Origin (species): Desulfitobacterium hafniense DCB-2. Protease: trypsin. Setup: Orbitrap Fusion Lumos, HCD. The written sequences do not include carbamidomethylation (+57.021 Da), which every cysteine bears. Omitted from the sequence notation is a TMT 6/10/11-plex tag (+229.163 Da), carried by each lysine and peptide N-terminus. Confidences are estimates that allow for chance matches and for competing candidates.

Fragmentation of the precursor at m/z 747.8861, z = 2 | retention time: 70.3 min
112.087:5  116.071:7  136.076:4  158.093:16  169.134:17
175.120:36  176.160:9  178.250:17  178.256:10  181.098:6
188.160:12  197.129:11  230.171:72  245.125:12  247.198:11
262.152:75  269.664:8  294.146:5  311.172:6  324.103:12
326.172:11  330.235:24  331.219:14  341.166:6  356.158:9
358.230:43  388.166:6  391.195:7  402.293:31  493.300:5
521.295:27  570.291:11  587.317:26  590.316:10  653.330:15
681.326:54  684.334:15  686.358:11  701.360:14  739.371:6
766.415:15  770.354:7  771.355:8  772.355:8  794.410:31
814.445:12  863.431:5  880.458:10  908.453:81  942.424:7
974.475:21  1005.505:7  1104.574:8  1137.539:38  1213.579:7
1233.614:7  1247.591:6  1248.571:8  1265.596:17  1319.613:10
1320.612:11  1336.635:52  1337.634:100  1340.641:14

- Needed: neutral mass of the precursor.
  1493.758 Da. Working: subtract the proton mass 1.00728 from the m/z, then multiply by 2.

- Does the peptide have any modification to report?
  No, none.

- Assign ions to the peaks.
  imm R-NH3 = 112.09, imm Y = 136.08, y1-NH3 = 158.09, internal-PV-CO = 169.13, y1 = 175.12, internal-PV = 197.13, tag ion = 230.17, y2-NH3 = 245.13, y2 = 262.15, internal-NPV = 311.17, internal-YC = 324.10, internal-PVE = 326.17, a1 = 330.24, b1 = 358.23, internal-CIN = 388.17, y3 = 391.20, a2 = 493.30, b2 = 521.30, y5-NH3 = 570.29, y5 = 587.32, a3 = 653.33, b3 = 681.33, y6-NH3 = 684.33, y6 = 701.36, p-NH3^2+ = 739.37, a4 = 766.42, b4 = 794.41, y7 = 814.45, a5 = 880.46, b5 = 908.45, y8 = 974.48, b6 = 1005.51, b7 = 1104.57, y9 = 1137.54, b8 = 1233.61

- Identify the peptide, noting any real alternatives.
  * QYCINPVESR	99%

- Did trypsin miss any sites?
  No, none.

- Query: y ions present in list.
  y1, y2, y3, y5, y6, y7, y8 and y9.

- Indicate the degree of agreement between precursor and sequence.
  The error is +5.1 ppm, given a calculated m/z of 747.8823.